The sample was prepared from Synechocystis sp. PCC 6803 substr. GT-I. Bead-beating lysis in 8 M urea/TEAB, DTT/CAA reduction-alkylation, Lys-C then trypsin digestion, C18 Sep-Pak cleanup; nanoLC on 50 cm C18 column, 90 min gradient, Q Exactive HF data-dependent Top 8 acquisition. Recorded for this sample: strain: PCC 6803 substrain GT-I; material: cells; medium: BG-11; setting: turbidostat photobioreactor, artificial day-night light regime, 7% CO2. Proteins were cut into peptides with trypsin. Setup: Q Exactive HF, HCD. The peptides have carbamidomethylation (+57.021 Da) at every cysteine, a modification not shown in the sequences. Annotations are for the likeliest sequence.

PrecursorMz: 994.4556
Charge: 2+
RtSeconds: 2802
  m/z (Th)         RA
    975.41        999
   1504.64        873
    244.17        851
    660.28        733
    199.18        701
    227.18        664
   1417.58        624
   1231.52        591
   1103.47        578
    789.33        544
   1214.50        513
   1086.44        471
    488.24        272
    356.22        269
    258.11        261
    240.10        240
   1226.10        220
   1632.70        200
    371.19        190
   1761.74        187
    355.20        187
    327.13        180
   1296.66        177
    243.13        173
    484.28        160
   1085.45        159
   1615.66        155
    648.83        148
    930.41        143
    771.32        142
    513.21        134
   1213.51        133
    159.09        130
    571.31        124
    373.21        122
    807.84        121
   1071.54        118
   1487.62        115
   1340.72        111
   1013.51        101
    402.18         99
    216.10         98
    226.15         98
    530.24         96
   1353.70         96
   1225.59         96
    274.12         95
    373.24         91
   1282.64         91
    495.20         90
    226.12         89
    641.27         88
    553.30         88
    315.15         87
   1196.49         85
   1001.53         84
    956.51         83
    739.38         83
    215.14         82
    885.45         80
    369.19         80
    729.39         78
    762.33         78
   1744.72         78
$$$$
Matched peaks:
- 244.17: y(2)
- 373.21: y(3)
- 488.24: y(4)
- 660.28: y(6)
- 789.33: y(7)
- 975.41: y(8)
- 1103.47: y(9)
- 1231.52: y(10)
- 1504.64: y(12)
- 1632.70: y(13)
- 1761.74: y(14)
- 227.18: b(2)
- 356.22: b(3)
- 484.28: b(4)
- 571.31: b(5)
- 885.45: b(7)
- 1013.51: b(8)
- 226.15: y(2)-H2O
- 355.20: y(3)-H2O
- 771.32: y(7)-H2O
- 1085.45: y(9)-H2O
- 1086.44: y(9)-NH3
- 1213.51: y(10)-H2O
- 1214.50: y(10)-NH3
- 1487.62: y(12)-NH3
- 1615.66: y(13)-NH3
- 807.84: y(13)-H2O^2
- 553.30: b(5)-H2O
- 739.38: b(6)-H2O
- 199.18: a(2)
- 215.14: int(LE-CO)
- 216.10: int(QS)
- 240.10: int(EQ-H2O)
- 243.13: int(LE)
- 258.11: int(EQ)
- 274.12: int(SW)
- 315.15: int(WQ)
- 371.19: int(LEQ)
- 402.18: int(QSW)
- 530.24: int(QSWQ)
- 159.09: W immonium
Peptide candidates: {"LLEQSWQQWEGDDEPK": "99%"}
Calculated mass: 1986.8959 Da; Error: +0.4 ppm; Matched intensity: 79%; Protein: Ycf45 protein (ycf45, P72964); Protein positions: 397-412